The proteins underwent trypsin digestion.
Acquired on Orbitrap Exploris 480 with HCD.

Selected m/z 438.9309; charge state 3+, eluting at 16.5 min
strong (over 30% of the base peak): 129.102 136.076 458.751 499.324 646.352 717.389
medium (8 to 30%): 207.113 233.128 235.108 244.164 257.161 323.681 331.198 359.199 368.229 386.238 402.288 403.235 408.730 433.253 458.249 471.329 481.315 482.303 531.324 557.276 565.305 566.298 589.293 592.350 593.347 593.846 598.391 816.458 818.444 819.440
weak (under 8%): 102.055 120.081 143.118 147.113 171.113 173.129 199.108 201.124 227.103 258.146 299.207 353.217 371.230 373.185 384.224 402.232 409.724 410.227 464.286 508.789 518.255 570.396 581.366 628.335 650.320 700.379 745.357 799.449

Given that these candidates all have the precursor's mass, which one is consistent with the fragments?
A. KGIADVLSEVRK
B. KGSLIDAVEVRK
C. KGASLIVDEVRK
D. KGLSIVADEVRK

KGLSIVADEVRK, option D.

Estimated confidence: confident, 99%
Peak labels: 717.389: y6, 499.324: b5, 646.352: y5, 129.102: y1-H2O, 531.324: y4, 816.458: y7, 481.315: b5-H2O, 598.391: b6, 359.199: y6^2, 386.238: b4, 482.303: b5-NH3, 433.253: precursor-NH3^3, 471.329: a5, 257.161: y4-H2O^2, 593.846: y11^2, 368.229: b4-H2O, 408.730: y7^2, 323.681: y5^2, 173.129: int. LS-CO, 143.118: int. GL-CO, 102.055: imm. E, 258.146: int. GLS, 147.113: y1, 201.124: int. LS, 171.113: int. GL, 384.224: b8-NH3^2, 581.366: b6-NH3, 371.230: int. GLSI, 570.396: a6, 628.335: y5-H2O, 508.789: y9^2, 299.207: b3